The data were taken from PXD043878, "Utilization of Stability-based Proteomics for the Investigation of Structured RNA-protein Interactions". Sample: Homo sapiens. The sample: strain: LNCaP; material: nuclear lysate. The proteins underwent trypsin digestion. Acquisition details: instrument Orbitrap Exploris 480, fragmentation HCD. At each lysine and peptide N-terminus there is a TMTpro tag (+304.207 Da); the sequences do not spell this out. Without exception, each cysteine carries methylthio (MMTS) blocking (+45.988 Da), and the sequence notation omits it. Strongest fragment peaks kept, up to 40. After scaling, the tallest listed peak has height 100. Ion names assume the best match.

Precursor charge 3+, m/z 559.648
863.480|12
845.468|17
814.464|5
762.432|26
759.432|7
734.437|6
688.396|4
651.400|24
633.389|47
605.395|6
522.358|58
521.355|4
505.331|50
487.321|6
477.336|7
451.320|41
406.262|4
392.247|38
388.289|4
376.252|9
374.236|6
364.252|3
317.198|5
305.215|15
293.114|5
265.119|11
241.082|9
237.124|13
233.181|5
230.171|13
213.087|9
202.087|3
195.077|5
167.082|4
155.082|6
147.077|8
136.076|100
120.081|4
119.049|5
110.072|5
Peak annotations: 451.32: y_1 +K | 522.36: y_2 +A | 651.40: y_3 +E | 814.46: y_4 +Y | 392.25: b_1 +S | 505.33: b_2 +L | 633.39: b_3 +Q | 762.43: b_4 +E | 863.48: b_5 +T | 317.20: y_3-H2O 2+ | 487.32: b_2-H2O | 845.47: b_5-H2O | 364.25: a_1 | 477.34: a_2 | 605.40: a_3 | 734.44: a_4 | 237.12: TY-CO internal | 265.12: TY internal | 293.11: YE internal | 136.08: Y immonium | 305.22: cleaved tag
Best candidate: SLQETYEAK - 99%
Elemental formula: C62[13C]14H123N13[15N]4O24 | Calculated monoisotopic mass: 1675.9278 Da | Order taken from the database: none